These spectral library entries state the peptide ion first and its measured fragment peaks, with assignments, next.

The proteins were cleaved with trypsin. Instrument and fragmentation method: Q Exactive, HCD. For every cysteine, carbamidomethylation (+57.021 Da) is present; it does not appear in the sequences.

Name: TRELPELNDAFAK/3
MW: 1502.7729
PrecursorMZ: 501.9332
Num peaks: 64
120.081 16 immonium F
129.102 15 y1-18
130.087 8 y1-17
143.118 33
147.113 17 y1
157.134 4
169.134 19
171.077 6
171.113 8
173.129 7
175.119 8
183.112 5 y3^2
197.128 10
199.108 6 internal-PE-28
200.139 5 y2-18
201.124 7 y2-17
211.108 6
218.150 14 y2
227.103 16 internal-PE
228.134 20 internal-LN
230.077 6 internal-ND
236.648 11
244.165 10
285.174 8
299.171 20 b5^2
301.114 13 internal-NDA
316.140 4
349.695 7
363.693 10 b6^2
365.218 16 y3
387.199 24 b3
391.234 6
416.216 91 y11^3
427.238 5
436.256 18 y4
441.196 6
448.185 6 internal-NDAF
472.287 18 a4
493.751 6 y9-18^2
500.283 100 b4
533.293 18
551.283 24 y5
588.266 5
635.303 20 b11-17^2
646.377 16
648.298 9 y6-17
649.827 4
665.325 60 y6
676.291 4
698.383 13 a6
726.378 97 b6
734.370 13
761.385 5 y7-17
777.416 26
778.408 25 y7
830.432 5
831.425 23
839.460 9 b7
872.415 4
889.441 6 y8-18
890.431 6 y8-17
891.459 21
901.478 4
907.457 7 y8
Reliability: firm

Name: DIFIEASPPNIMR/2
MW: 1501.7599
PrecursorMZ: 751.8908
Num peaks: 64
120.081 100 immonium F
127.087 11
129.103 47
133.043 12
136.076 53
143.118 22
147.113 16
157.134 15
169.097 12
171.113 15
175.119 49 y1
183.149 15
185.129 12
187.108 13
187.144 29
197.129 17
199.181 12
201.124 42 a2
213.087 14
215.139 40
216.098 14
229.118 56 b2
232.141 15
233.165 24
242.150 34
243.134 25
261.160 20
274.188 22
338.176 11
371.193 26
375.238 11
376.187 70 b3
390.203 11 internal-FIE
428.262 11
488.321 10
489.271 13 b4
508.253 22
607.321 38
673.355 13
675.344 31
688.404 15
706.392 23
727.393 99 y6
733.389 14
774.412 18
803.428 20
814.424 60 y7
831.435 12
846.948 14
853.458 16
885.462 57 y8
890.465 13
911.475 11
931.486 22
947.515 22
1013.488 16
1014.504 80 y9
1018.518 58
1127.588 22 y10
1131.601 29
1141.549 12
1152.615 10
1260.651 14
1261.648 16
Reliability: firm